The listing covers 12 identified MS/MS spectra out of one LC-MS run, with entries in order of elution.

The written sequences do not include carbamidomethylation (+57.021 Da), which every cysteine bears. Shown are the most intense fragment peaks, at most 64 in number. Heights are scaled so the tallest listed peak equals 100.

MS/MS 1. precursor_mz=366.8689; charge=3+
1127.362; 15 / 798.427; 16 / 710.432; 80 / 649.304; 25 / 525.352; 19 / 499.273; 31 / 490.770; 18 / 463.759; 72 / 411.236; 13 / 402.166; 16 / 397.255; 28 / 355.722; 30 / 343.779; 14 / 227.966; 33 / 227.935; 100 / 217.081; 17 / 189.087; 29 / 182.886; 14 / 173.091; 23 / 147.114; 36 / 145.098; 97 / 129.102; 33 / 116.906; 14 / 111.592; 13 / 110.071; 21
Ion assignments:
147.114,y1
397.255,y3
525.352,y4
710.432,y6
355.722,y6(2+)
463.759,y8(2+)
499.273,y9(2+)
173.091,b2
129.102,y1-18
411.236,y7-18(2+)
490.770,y9-17(2+)
145.098,a2
189.087,internal SE-28
217.081,internal SE
110.071,imm H
Top hit: TASEGQKHLK
Confidence: firm

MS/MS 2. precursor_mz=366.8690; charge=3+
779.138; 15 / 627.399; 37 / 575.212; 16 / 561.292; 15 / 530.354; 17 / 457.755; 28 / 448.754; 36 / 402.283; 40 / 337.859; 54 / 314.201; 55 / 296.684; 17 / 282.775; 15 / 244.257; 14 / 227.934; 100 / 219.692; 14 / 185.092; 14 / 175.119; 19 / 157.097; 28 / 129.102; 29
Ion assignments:
175.119,y1
402.283,y3
627.399,y5
314.201,y5(2+)
457.755,y8(2+)
337.859,y9(3+)
185.092,b2
448.754,y8-18(2+)
157.097,a2
Top hit: SPEGTPQKVR
Confidence: good

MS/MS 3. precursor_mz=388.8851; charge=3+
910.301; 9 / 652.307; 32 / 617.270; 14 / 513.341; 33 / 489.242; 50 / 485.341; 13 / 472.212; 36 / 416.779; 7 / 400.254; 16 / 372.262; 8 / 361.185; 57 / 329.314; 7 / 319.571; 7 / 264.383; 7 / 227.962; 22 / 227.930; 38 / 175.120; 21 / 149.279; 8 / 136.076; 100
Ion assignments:
175.120,y1
361.185,y3
489.242,y4
652.307,y5
400.254,b4
513.341,b5
472.212,y4-17
372.262,a4
136.076,imm Y
Top hit: KATVLYQGER
Confidence: firm

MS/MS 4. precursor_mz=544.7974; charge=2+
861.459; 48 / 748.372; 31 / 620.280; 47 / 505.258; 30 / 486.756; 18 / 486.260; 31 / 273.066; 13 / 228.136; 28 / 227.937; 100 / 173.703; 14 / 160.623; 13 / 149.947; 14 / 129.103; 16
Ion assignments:
505.258,y4
620.280,y5
748.372,y6
861.459,y7
228.136,b2
486.260,y8-18(2+)
486.756,y8-17(2+)
Top hit: VQLKDWSGR
Confidence: firm

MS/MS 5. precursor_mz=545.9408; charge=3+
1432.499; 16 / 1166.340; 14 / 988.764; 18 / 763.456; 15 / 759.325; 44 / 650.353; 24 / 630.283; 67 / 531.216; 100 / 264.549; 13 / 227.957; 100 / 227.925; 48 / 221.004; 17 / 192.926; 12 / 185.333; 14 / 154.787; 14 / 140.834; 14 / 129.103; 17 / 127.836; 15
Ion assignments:
650.353,y5
531.216,b5
630.283,b6
759.325,b7
129.103,y1-18
Top hit: DRGSDVENLDKLM(+15.99)K
Confidence: good

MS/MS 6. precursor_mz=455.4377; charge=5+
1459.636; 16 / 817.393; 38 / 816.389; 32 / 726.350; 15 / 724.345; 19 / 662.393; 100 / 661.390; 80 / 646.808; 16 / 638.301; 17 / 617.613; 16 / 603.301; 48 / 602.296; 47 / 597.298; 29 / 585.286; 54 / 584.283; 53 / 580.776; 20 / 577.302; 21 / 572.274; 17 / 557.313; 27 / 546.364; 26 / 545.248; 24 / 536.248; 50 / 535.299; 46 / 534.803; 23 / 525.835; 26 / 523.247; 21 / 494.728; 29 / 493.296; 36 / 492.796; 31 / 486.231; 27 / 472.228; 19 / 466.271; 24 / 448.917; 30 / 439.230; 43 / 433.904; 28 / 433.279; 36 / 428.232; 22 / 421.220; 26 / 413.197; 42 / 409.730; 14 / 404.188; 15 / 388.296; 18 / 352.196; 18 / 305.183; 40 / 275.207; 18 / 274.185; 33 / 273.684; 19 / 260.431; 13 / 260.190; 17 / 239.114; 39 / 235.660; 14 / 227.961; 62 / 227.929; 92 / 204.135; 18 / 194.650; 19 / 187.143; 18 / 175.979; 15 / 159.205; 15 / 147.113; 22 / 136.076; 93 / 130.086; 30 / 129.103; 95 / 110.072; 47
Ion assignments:
147.113,y1
275.207,y2
388.296,y3
194.650,y3(2+)
492.796,y8(2+)
557.313,y9(2+)
486.231,b4
724.345,b6
413.197,b7(2+)
494.728,b8(2+)
545.248,b9(2+)
580.776,b10(2+)
129.103,y1-18
130.086,y1-17
404.188,b7-18(2+)
536.248,b9-18(2+)
110.072,imm H
136.076,imm Y
493.296,y8(2+) M+1
Top hit: DVRDTHTYTAELDRPDIKK
Confidence: firm
Looks chimeric with: HTLSYVDIKTGK, 3+, precursor 454.59. Ions: y2 204.135, b2 239.114, y3 305.183, b3 352.196, y4 433.279, b4 439.230, y5 546.364, b5 602.296, y6 661.390, b7 816.389

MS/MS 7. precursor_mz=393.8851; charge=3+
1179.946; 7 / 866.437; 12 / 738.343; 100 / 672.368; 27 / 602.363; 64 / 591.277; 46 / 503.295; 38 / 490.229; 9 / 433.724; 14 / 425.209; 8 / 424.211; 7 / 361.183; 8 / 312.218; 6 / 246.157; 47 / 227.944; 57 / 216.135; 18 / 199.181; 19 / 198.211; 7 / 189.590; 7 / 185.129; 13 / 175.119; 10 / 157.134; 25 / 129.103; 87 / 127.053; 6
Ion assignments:
175.119,y1
246.157,y2
361.183,y3
490.229,y4
591.277,y5
738.343,y6
866.437,y7
433.724,y7(2+)
425.209,y7-17(2+)
199.181,a2
216.135,internal SK
Top hit: LLSKFTEDAR
Confidence: firm

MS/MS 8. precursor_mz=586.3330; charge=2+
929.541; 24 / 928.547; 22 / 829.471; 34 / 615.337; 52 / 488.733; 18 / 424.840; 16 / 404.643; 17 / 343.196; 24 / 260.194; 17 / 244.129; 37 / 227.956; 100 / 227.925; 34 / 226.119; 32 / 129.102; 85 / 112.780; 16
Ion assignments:
260.194,y2
615.337,y5
829.471,y7
928.547,y8
244.129,b2
343.196,b3
129.102,y1-18
226.119,b2-18
Top hit: DKVLTPEELK
Confidence: good

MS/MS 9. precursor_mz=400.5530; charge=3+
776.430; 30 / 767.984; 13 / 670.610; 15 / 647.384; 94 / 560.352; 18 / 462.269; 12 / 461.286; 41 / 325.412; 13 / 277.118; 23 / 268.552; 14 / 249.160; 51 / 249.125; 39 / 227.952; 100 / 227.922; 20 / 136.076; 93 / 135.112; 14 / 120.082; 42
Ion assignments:
461.286,y4
560.352,y5
647.384,y6
776.430,y7
249.160,a2
249.125,internal FE-28
277.118,internal FE
120.082,imm F
136.076,imm Y
Top hit: YIFESVGTKR
Confidence: good

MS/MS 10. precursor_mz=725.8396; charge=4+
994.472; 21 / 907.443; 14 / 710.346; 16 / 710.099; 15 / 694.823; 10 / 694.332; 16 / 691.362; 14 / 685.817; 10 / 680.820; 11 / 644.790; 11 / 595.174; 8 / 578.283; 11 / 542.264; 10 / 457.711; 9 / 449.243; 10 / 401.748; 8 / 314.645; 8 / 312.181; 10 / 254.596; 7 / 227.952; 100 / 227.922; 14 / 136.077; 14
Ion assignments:
312.181,y2
449.243,y3
578.283,y4
691.362,y5
907.443,y7
994.472,y8
542.264,b4
644.790,b10(2+)
694.332,b11(2+)
457.711,b7-17(2+)
685.817,b11-17(2+)
136.077,imm Y
Top hit: RQEQM(+15.99)KNNENVINEYSSELEHHR
Confidence: good

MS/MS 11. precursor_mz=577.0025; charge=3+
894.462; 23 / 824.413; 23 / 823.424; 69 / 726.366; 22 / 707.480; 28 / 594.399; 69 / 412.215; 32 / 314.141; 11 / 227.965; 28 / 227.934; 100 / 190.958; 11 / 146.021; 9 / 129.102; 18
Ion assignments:
726.366,y6
823.424,y7
412.215,y7(2+)
894.462,y8
594.399,b6
707.480,b7
129.102,y1-18
Top hit: AVKPVVIQAPSETYVK
Confidence: good

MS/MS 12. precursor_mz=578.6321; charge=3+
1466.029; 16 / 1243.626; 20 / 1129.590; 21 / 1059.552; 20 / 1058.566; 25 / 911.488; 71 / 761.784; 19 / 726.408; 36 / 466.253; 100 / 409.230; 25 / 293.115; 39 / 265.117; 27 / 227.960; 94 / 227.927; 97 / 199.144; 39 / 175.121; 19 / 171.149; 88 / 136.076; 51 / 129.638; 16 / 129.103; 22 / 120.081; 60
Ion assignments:
175.121,y1
409.230,y3
466.253,y4
726.408,y6
911.488,y8
1058.566,y9
1129.590,y10
1243.626,y11
199.144,b2
171.149,a2
265.117,internal YE-28
293.115,internal YE
120.081,imm F
136.076,imm Y
Top hit: VVYENAFGQFIGPHR
Confidence: firm

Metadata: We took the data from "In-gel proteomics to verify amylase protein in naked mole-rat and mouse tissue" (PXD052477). Species in the dataset: Mus musculus and Heterocephalus glaber. Recorded for this sample: extract: in-gel tryptic digest. The proteins had been digested by trypsin. The fragmentation method was HCD, and the measurements were made on Orbitrap Exploris 480.